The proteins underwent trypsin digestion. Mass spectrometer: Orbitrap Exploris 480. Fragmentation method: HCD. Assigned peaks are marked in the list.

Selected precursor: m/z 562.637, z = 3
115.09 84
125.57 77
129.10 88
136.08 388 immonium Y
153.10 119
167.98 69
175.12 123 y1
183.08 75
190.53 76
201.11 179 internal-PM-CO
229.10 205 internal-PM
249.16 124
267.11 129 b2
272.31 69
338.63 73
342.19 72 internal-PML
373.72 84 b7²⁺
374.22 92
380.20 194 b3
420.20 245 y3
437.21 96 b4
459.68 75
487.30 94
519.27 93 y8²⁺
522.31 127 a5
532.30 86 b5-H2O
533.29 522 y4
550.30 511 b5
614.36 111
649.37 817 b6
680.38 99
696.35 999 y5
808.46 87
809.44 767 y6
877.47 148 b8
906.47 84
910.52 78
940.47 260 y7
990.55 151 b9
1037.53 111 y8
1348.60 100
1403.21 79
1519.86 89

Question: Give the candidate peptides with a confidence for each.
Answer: EHLGLVPMLYLNMR - 98%

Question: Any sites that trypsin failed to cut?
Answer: None present.

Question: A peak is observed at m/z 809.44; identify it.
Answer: For m/z 809.44, the assignment is y6: the last 6 residues (LYLNMR), charge 1+.

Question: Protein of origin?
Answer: Nicotinate-nucleotide--dimethylbenzimidazole phosphoribosyltransferase (cobT, A0A1M6EZJ1, Desulfofundulus thermosubterraneus), residues 300 to 313.

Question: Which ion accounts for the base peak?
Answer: Ion y5 is the peak at m/z 696.35: the last 5 residues (YLNMR), charge 1+.